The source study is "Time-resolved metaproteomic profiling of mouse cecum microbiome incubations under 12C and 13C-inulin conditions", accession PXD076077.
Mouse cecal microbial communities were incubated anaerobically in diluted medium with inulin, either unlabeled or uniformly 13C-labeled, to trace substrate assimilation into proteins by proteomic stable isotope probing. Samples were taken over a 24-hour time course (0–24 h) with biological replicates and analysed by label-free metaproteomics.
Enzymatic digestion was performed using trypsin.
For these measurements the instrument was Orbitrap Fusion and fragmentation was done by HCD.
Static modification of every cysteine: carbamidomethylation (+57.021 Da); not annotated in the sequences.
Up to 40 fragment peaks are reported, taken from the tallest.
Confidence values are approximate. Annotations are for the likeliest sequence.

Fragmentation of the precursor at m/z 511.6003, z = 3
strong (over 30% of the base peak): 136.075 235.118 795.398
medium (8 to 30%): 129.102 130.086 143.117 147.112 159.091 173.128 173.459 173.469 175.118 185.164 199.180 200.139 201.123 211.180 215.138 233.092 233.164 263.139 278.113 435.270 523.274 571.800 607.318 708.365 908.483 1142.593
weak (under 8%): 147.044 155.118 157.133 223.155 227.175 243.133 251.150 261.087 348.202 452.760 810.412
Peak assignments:
175.118  y1+
435.270  y3+
607.318  y5+
708.365  y6+
795.398  y7+
908.483  y8+
523.274  y9++
1142.593  y10+
571.800  y10++
278.113  b2+
261.087  b2-NH3+
173.128  int IS-CO
201.123  int IS
223.155  int HI-CO
235.118  int PH
251.150  int HI
348.202  int IPH
136.075  imm. Y
Possible identities:
1) YNIPHISTGDIFR: confident
Modified residues: none
Molecular formula: C70H105N19O20
Monoisotopic mass: 1531.7783 Da
Precursor mass error: +0.5 ppm
Matched intensity: 59%
Bonds covered: 9 of 12
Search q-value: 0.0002
Residues whose order the peaks leave open: Y1-N2, G9-D10, I11-F12